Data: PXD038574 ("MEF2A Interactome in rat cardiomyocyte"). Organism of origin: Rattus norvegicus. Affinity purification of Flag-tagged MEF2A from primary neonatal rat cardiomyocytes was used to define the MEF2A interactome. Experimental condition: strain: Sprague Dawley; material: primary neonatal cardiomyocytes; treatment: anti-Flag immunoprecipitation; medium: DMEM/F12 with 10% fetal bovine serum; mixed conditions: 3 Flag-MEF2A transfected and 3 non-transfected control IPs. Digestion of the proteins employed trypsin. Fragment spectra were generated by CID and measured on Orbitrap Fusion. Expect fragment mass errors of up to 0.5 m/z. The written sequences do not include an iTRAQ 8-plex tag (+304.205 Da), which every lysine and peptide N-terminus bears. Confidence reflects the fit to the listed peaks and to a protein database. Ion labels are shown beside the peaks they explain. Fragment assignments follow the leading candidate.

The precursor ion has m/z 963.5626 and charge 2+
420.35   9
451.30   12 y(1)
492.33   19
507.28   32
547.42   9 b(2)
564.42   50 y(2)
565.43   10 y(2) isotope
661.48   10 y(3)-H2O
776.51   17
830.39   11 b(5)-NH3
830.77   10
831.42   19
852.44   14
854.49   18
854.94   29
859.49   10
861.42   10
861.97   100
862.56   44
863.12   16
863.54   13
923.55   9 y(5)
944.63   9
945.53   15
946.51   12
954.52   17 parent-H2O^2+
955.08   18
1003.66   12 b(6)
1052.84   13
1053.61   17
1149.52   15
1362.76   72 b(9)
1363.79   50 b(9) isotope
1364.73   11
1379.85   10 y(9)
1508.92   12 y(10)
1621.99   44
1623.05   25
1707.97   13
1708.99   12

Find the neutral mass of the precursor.
(m/z − 1.00728) × 2 = 1925.111 Da.

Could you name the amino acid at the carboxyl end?
It is lysine (K).

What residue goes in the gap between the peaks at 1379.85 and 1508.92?
That is a gap of 129.07, so it matches glutamate (E) (residue mass 129.04).

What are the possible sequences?
LEAQTRPFDLK (almost certain)